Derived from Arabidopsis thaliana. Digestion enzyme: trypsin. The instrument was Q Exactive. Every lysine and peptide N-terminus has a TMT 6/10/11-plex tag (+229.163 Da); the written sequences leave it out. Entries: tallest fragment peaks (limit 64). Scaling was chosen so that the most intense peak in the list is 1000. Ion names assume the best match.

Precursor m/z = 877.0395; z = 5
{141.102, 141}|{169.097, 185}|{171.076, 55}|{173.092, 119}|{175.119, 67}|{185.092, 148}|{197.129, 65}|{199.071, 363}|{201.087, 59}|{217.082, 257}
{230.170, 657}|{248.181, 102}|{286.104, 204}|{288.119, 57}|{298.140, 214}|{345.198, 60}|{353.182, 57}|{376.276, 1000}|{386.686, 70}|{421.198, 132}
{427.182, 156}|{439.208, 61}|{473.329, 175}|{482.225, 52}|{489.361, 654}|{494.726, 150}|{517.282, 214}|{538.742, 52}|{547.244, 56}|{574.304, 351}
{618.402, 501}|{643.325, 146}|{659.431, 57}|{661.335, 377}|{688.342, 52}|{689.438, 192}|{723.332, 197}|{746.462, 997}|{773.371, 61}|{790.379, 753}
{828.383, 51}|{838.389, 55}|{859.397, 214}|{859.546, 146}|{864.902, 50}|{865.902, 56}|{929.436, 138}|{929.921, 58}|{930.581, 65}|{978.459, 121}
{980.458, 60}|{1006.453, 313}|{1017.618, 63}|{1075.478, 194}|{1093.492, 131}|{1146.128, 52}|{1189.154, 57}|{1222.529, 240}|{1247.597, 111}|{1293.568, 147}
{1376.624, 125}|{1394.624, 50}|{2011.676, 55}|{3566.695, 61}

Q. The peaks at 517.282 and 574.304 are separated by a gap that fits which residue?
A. The gap is 57.022, which matches glycine (G), residue mass 57.021.

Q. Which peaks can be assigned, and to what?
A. y_1 (376.276); y_5 (746.462); b_6 (790.379); tag ion (230.170); y_2 (489.361); y_3 (618.402); b_5 (661.335); internal-SE-H2O (199.071); b_4 (574.304); b_8 (1006.453); internal-SE (217.082); b_10 (1222.529); b_7-H2O (859.397); b_3 (517.282); internal-PAE (298.140); b_9-H2O (1075.478); y_4 (689.438); internal-PA (169.097); internal-PAEE (427.182); internal-PS (185.092); b_11 (1293.568); y_6 (859.546); b_5-H2O (643.325); internal-PA-CO (141.102); b_9 (1093.492); a_8 (978.459); internal-TA (173.092); y_7 (930.581); y_8 (1017.618); b_1 (345.198); internal-EA (201.087); internal-SEA (288.119); y_19 2+ (1189.154); internal-PSPA (353.182); internal-PSPAE (482.225); b_12 (1394.624)

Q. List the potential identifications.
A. DTAGSESESEATPSPAEESGSGEDKEVEISAIGAEIK
Confidence: very high, 99%

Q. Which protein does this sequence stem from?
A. Preprotein translocase subunit SECE1 (SECE1, O23342), residues 61 to 97.

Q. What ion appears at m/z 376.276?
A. At m/z 376.276 the ion is y_1, which denotes the last residue (K), charge 1+.